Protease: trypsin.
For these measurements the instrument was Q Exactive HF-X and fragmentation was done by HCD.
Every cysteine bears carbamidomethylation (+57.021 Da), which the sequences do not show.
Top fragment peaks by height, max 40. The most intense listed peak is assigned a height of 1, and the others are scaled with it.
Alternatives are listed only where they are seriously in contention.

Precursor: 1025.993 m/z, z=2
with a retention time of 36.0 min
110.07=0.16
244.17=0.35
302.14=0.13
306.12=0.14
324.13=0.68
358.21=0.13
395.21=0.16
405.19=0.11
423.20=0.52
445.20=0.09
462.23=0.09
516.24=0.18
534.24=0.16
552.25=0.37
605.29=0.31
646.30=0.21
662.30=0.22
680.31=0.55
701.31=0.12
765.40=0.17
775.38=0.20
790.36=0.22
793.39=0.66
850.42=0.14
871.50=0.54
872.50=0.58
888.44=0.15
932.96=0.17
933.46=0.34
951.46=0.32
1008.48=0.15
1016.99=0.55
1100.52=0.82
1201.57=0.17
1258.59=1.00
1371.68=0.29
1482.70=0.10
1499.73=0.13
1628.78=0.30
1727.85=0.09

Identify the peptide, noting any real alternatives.
EGHVEQIGTPDEICQNPK
Confidence: high

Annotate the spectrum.
1258.59 is y11 | 1100.52 is y9 | 324.13 is b3 | 793.39 is b7 | 1016.99 is precursor-H2O^2 | 680.31 is b6 | 423.20 is b4 | 552.25 is b5 | 244.17 is y2 | 933.46 is b9-H2O | 951.46 is b9 | 1628.78 is y14 | 1371.68 is y12 | 662.30 is b6-H2O | 646.30 is y5 | 775.38 is b7-H2O | 932.96 is y16^2 | 765.40 is a7 | 1201.57 is y10 | 534.24 is b5-H2O | 110.07 is imm H | 395.21 is a4 | 888.44 is y7 | 306.12 is b3-H2O | 850.42 is b8 | 358.21 is y3 | 1499.73 is y13 | 405.19 is b4-H2O | 1482.70 is y13-NH3 | 1727.85 is y15

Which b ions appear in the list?
b3, b4, b5, b6, b7, b8 and b9.